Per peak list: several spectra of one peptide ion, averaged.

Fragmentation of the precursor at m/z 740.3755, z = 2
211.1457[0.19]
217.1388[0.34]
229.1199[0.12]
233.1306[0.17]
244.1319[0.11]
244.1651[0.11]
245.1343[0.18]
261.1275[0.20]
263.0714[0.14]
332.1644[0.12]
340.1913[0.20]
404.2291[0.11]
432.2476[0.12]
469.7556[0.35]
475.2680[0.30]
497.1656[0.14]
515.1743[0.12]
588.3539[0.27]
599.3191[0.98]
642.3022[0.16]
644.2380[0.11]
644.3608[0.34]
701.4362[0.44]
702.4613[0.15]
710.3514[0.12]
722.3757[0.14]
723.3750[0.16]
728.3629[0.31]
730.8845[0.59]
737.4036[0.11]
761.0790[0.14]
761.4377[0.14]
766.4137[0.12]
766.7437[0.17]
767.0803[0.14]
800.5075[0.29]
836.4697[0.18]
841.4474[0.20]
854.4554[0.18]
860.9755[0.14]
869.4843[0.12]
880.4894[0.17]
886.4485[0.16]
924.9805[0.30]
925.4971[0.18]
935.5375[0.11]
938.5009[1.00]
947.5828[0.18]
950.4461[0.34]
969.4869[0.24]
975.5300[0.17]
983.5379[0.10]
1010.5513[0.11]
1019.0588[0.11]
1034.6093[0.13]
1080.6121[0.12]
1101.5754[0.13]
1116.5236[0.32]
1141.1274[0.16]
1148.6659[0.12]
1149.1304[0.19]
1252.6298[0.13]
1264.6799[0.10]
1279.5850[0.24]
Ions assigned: 404.23: y3; 475.27: y4; 515.17: b5-H2O; 588.35: y5; 701.44: y6; 800.51: y7; 947.58: y8; 1034.61: y9; 1264.68: y11
Candidate sequences:
- QSDN[Deamidated]SFVLLATQR [0.90]
Mods: deamidation on N4
Chemical formula: C63H102N18O23
Monoisotopic mass: 1478.7365 Da
Bonds covered: 8 of 12

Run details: The sample was prepared from Escherichia coli. The experiment used HCD for fragmentation.